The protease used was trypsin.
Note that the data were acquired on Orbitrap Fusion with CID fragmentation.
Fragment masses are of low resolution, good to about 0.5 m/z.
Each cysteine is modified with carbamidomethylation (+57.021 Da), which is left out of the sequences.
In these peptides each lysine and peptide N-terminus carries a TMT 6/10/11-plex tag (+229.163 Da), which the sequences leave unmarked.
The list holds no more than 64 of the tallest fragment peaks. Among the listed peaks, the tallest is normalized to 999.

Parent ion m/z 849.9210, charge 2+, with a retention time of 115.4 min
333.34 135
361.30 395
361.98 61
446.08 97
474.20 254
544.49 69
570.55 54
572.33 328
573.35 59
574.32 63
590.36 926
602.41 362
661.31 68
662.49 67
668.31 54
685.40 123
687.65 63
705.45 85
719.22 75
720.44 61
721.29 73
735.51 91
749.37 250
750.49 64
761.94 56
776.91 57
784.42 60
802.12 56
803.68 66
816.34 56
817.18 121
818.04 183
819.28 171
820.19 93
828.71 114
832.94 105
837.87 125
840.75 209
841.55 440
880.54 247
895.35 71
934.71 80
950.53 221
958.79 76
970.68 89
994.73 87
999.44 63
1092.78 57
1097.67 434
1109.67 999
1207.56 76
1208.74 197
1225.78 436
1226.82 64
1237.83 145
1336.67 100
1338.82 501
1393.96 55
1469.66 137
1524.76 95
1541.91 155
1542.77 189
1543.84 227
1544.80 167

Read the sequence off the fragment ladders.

The precursor appears at m/z 849.9210 with charge 2+; its neutral mass is 1697.827 Da.

y series from the C-terminal end, starting value H2O + H+ (19.018):
y? 590.36: +571.34 = an open gap
y? 705.45: +115.09 = D
y? 950.53: +245.08 = a gap, perhaps M + N
y? 1097.67: +147.14 = F
y? 1225.78: +128.11 = Q
y? 1338.82: +113.04 = L/I
Spacing between the final y ion and MH+: 360.01 = M with the terminal +229.16

b series (read from the N-terminus; start 1.007, a proton):
b1 361.30: +360.29 = M with the terminal +229.16
b2 474.20: +112.90 = L/I
b3 602.41: +128.21 = Q
b4 749.37: +146.96 = F
b5 880.54: +131.17 = M
b6 994.73: +114.19 = N
b7 1109.67: +114.94 = D
b8 1237.83: +128.16 = Q
b9 1336.67: +98.84 = V
b10 1393.96: +57.29 = G
b11 1524.76: +130.80 = M
MH+ less water exceeds the last b ion by 156.06, corresponding to R

The spectrum matches MIQFMNDQVGMR, whose calculated mass is 1697.825 Da. Telling L from I takes more than these masses.

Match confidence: very high, 99%
Assignments:
| m/z | ion |
|---|---|
| 590.36 | y5 |
| 705.45 | y6 |
| 950.53 | y8 |
| 1097.67 | y9 |
| 1225.78 | y10 |
| 1338.82 | y11 |
| 361.30 | b1 |
| 474.20 | b2 |
| 602.41 | b3 |
| 749.37 | b4 |
| 880.54 | b5 |
| 994.73 | b6 |
| 1109.67 | b7 |
| 1237.83 | b8 |
| 1336.67 | b9 |
| 1393.96 | b10 |
| 1524.76 | b11 |
| 572.33 | y5-H2O |
| 1207.56 | y10-H2O |
| 1208.74 | y10-NH3 |
| 1092.78 | b7-NH3 |
| 333.34 | a1 |
| 574.32 | a3 |
| 840.75 | p-H2O²⁺ |
| 750.49 | b4 isotope |
| 1226.82 | y10 isotope |